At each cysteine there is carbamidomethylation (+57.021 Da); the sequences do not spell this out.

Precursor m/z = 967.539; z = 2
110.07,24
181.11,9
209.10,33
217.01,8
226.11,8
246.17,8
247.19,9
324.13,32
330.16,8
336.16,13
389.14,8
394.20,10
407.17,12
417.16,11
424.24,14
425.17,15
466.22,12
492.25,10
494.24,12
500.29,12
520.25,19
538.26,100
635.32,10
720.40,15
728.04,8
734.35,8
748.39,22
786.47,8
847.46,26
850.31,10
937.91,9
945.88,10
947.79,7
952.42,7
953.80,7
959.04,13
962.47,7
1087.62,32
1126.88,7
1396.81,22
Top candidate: HADTLPIVPGFDVAGVVVK, 0.90
PTMs: none; Theoretical neutral mass: 1933.0673 Da; Explained intensity: 63%; Bond coverage: 7 of 18; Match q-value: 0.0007; Source protein: Quinone oxidoreductase-like protein (L484_020497, W9S0M4); Order not fixed by the main ion series: H1-A2, T4-L5, P9-F11, D12-K19
Peak identities:
- 786.47: y8
- 1087.62: y11
- 1396.81: y14
- 209.10: b2
- 324.13: b3
- 538.26: b5
- 635.32: b6
- 748.39: b7
- 847.46: b8
- 407.17: b4-H2O
- 520.25: b5-H2O
- 181.11: a2
- 720.40: a7
- 959.04: precursor-NH3 2+
- 330.16: internal DTL
- 110.07: immonium H

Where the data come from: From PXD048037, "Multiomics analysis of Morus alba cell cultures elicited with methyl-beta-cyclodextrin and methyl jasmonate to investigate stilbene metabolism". Source species: Morus alba. Conditions of this sample: material: suspension culture cells; extract: total protein, phenol extraction, tryptic digest. Proteins were cut into peptides with trypsin. The instrument in this experiment was 6550 iFunnel Q-TOF LC/MS; ions were fragmented by CID.